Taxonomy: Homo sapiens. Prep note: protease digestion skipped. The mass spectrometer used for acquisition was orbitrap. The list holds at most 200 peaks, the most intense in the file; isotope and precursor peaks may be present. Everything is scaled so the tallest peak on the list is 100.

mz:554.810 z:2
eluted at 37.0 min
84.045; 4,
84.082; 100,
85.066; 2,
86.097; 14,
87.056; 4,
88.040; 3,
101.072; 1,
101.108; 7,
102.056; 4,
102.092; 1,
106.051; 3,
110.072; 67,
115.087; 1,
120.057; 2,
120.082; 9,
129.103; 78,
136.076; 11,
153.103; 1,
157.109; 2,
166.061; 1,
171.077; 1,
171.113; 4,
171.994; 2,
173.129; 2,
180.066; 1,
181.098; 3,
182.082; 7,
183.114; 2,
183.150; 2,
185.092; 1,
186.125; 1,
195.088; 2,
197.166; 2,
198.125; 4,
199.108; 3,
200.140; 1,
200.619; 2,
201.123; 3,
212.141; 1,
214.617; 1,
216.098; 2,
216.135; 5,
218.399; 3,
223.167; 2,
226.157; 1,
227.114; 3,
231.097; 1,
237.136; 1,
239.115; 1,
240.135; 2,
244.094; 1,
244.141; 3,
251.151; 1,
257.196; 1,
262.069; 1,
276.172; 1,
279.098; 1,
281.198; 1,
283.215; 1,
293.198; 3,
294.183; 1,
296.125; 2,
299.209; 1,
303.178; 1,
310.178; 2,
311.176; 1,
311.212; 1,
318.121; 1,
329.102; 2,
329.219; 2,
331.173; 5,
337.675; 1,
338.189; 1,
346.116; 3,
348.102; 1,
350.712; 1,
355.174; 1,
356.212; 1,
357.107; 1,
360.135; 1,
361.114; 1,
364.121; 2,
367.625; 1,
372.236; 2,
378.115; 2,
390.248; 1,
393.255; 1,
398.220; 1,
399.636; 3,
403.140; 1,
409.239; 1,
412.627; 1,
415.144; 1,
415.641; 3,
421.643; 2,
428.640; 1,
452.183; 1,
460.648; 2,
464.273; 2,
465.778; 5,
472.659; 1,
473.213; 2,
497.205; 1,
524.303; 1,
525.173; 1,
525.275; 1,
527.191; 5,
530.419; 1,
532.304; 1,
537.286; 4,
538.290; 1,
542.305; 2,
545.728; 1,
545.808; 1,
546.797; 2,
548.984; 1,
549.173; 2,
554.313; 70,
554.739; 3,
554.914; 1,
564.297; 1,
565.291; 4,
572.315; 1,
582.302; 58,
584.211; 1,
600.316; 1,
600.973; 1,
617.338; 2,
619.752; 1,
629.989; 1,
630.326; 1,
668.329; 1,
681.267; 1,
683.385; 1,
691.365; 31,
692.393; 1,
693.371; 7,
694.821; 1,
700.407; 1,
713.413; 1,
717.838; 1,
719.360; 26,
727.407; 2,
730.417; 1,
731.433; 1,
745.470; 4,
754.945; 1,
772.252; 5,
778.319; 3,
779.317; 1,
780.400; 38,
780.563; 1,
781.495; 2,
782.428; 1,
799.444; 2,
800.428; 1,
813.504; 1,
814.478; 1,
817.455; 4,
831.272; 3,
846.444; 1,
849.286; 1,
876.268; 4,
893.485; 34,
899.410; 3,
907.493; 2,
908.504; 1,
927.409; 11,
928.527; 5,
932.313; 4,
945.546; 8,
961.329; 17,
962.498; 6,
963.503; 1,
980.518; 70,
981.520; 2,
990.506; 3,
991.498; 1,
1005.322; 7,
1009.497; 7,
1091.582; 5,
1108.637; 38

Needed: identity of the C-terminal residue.
Y, tyrosine.

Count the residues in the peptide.
The peptide has 9 residues.

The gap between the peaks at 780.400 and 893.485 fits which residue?
A difference of 113.085 is observed; it matches leucine or isoleucine (L/I), residue mass 113.084.

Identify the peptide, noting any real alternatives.
1. KSISQRINY, secure

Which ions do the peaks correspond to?
Q-NH3 immonium	84.045
K-NH3 immonium	84.082
L/I immonium	86.097
N immonium	87.056
Q immonium	101.072
a1	101.108
Y immonium	136.076
y1	182.082
b2-H2O	198.125
b2-NH3	199.108
b2	216.135
y2-NH3	279.098
y2	296.125
b3-H2O	311.212
b3	329.219
b6++	350.712
b8++	464.273
p-H2O++	545.808
b6-NH3	683.385
y5	693.371
b6	700.407
y6	780.400
y7	893.485
y8	980.518
y8 isotope	981.520

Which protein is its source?
Torsin-3A (TOR3A, Q9H497), residues 386 to 394.